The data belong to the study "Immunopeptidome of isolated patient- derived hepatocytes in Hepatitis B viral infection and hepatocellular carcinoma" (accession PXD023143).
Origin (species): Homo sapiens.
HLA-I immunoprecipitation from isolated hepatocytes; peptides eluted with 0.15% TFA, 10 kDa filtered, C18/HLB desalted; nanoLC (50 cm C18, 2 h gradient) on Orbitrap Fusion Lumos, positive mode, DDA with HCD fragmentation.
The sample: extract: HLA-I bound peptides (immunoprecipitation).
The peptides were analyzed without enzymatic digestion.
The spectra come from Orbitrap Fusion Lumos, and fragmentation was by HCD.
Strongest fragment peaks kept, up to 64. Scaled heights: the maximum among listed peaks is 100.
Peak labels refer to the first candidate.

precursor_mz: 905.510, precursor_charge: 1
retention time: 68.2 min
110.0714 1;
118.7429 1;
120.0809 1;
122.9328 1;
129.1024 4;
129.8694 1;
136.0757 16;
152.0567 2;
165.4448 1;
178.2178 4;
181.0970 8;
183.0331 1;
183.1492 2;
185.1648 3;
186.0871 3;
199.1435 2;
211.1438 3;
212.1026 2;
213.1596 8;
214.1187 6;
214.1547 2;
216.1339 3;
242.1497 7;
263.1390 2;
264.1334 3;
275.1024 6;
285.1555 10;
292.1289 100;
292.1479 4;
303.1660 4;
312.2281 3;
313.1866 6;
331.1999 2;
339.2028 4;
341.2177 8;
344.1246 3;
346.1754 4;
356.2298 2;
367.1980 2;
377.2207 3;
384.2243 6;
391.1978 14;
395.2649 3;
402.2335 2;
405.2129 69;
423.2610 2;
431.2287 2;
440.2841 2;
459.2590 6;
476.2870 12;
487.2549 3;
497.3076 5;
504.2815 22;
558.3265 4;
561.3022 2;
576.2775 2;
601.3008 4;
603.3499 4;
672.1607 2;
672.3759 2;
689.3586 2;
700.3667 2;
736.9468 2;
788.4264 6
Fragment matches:
y3 +NAV	303.1660
y4 +V	402.2335
b2 +YQ	292.1289
b3 +L	405.2129
b4 +V	504.2815
b5 +V	603.3499
b7 +NA	788.4264
y3-H2O	285.1555
y4-H2O	384.2243
b4-NH3	487.2549
b6-NH3	700.3667
a2	264.1334
a3	377.2207
a4	476.2870
internal LV-CO	185.1648
internal NA	186.0871
internal VV	199.1435
internal LV	213.1596
internal VN	214.1187
internal QL-CO	214.1547
internal QL	242.1497
internal LVV	312.2281
internal VVN	313.1866
internal QLV	341.2177
internal QLVV	440.2841
Imm-Y	136.0757
Suggested sequence: YQLVVNAV, probability 98%
Calculated monoisotopic mass: 904.5018 Da
Bonds covered: 5 of 7
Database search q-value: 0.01
Protein's organism: Homo sapiens
Measured neutral mass: 904.503 Da
Order not shown by the fragments: Y1-Q2, N6-A7